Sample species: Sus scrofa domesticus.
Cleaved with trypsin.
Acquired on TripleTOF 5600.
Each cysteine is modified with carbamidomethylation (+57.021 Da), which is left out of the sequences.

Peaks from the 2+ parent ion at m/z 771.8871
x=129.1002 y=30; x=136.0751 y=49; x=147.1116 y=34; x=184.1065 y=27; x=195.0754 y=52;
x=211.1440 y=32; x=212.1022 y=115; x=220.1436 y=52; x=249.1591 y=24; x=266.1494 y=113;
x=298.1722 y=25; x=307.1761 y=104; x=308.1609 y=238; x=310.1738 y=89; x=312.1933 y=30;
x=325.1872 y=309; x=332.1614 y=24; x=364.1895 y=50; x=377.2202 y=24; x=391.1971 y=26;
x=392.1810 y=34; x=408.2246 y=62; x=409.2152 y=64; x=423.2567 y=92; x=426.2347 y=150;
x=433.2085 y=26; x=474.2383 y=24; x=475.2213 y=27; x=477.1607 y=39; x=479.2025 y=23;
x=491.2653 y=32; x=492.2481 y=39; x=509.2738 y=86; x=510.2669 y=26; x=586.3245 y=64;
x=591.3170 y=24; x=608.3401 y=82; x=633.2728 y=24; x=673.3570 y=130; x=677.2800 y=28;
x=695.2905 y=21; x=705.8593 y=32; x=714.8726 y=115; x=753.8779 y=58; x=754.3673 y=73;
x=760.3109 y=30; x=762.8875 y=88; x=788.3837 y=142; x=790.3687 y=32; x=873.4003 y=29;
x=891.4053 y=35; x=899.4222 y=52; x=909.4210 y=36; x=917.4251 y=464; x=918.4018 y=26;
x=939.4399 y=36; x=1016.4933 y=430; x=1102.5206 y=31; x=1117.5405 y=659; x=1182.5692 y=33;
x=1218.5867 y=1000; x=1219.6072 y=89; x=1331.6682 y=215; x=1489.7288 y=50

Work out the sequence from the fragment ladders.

Charge 2+ and m/z 771.8871 put the neutral mass of the precursor at 1541.760 Da.

y ladder, read from the C-terminal end, beginning with water plus a proton (19.018):
y1 147.1116: +128.0938 = K
y2 310.1738: +163.0622 = Y
y3 423.2567: +113.0829 = L/I
y4 586.3245: +163.0678 = Y
y5 673.3570: +87.0325 = S
y6 788.3837: +115.0267 = D
y7 917.4251: +129.0414 = E
y8 1016.4933: +99.0682 = V
y9 1117.5405: +101.0472 = T
y10 1218.5867: +101.0462 = T
y11 1331.6682: +113.0815 = L/I
Subtract the last y ion from the whole peptide (MH+): 211.10 = a gap, perhaps N + P

Start at 1.007 (a proton) and follow the b series from the N-terminus:
b2 212.1022: +211.0949 = a gap, perhaps N + P
b3 325.1872: +113.0850 = L/I
b4 426.2347: +101.0475 = T

So far the sequence reads [211.0949 Da]LTTVEDSYLYK, with masses in place of the unread parts. I and L are not distinguished.

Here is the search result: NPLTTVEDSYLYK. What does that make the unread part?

The gap of 211.0949 is NP, calculated 211.096.
Total: 1541.761 Da calculated, 1541.760 Da from the precursor.

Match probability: 0.99
Fragment ions: 136.0751 [Y immonium], 147.1116 [y1], 184.1065 [a2], 195.0754 [b2-NH3], 211.1440 [internal PL], 212.1022 [b2], 307.1761 [b3-H2O], 308.1609 [b3-NH3], 310.1738 [y2], 312.1933 [internal PLT], 325.1872 [b3], 364.1895 [internal SYL], 408.2246 [b4-H2O], 423.2567 [y3], 426.2347 [b4], 509.2738 [b5-H2O], 586.3245 [y4], 608.3401 [b6-H2O], 673.3570 [y5], 705.8593 [y12-H2O++], 714.8726 [y12++], 762.8875 [parent-H2O++], 788.3837 [y6], 899.4222 [y7-H2O], 917.4251 [y7], 939.4399 [b9-H2O], 1016.4933 [y8], 1117.5405 [y9], 1218.5867 [y10], 1331.6682 [y11]